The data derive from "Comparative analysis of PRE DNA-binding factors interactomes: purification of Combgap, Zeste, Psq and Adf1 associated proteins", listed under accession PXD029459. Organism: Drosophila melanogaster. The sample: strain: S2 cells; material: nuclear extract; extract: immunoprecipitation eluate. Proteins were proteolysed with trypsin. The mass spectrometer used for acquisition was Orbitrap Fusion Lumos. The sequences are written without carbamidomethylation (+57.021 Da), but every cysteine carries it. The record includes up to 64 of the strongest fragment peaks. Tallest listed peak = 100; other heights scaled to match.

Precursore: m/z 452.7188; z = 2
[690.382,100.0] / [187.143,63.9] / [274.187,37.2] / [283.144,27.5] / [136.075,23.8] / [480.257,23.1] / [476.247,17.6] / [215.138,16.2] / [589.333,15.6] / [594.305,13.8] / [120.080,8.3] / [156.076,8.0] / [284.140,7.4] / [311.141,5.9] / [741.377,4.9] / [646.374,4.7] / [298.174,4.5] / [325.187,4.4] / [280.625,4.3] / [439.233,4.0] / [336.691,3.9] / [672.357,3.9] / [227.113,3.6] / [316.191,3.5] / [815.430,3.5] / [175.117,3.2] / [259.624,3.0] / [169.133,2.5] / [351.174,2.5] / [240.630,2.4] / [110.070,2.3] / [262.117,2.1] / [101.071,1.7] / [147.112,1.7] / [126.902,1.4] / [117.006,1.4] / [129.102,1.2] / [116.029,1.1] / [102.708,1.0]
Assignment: YFNPVGAH
Estimated confidence: near certain
Modifications: none
Theoretical neutral mass: 903.4239 Da
Precursor mass error: -0.9 ppm
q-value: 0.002
From protein: UDP-glucose 4-epimerase (Gale, Q9W0P5)
Observed mass: 903.423 Da
Residues whose order the peaks leave open: P4-V5
What each peak is: a_2+ at 283.144 | immonium Y at 136.075 | y_5+ at 480.257 | y_6+ at 594.305 | immonium F at 120.080 | y_1+ at 156.076 | y_3+ at 284.140 | b_2+ at 311.141 | y_7+ at 741.377 | int. PVGA at 325.187 | y_2+ at 227.113 | y_5++ at 240.630 | immonium H at 110.070